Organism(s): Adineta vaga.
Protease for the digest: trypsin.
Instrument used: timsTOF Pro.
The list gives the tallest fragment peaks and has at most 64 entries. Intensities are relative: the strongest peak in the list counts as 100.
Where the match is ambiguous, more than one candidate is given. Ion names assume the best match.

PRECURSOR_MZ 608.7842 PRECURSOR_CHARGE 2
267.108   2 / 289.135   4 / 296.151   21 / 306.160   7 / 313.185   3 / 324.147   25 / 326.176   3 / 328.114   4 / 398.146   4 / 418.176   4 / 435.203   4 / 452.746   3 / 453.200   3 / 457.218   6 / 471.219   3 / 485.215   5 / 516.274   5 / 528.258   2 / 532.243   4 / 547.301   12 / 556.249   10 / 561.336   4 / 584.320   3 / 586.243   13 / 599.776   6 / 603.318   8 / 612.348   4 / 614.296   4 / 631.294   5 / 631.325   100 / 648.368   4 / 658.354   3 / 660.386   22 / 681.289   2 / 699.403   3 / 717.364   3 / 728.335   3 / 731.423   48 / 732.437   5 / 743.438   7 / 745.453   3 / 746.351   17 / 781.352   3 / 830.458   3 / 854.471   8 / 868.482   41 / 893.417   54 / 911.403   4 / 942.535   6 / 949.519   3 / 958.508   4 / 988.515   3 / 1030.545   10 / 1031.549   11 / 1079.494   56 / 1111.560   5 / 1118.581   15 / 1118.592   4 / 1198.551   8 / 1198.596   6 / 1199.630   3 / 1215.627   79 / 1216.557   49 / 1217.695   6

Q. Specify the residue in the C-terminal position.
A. That is arginine (R).

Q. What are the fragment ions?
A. [(306.160, "y2 +MR"), (435.203, "y3 +E"), (631.325, "y5 +PV"), (746.351, "y6 +D"), (893.417, "y7 +F"), (1079.494, "y8 +W"), (324.147, "b2 +HW"), (471.219, "b3 +F"), (586.243, "b4 +D"), (911.403, "b7 +PVE"), (289.135, "y2-NH3"), (418.176, "y3-NH3"), (614.296, "y5-NH3"), (728.335, "y6-H2O"), (453.200, "b3-H2O"), (296.151, "a2"), (599.776, "precursor-H2O^2+"), (1216.557, "precursor")]

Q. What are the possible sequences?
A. HWFDPVEMR (99%)

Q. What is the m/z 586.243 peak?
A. The ion b4 gives the peak at m/z 586.243; it corresponds to the first 4 residues (HWFD), charge 1+.

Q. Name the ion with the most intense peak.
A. m/z 631.325 is y5: the last 5 residues (PVEMR), charge 1+.

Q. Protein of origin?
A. HP domain-containing protein (EDS130_LOCUS16123, A0A814IK48, Adineta ricciae), residues 2143 to 2151; number of other genes with the same peptide: 2.

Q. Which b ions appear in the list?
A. b2, b3, b4 and b7.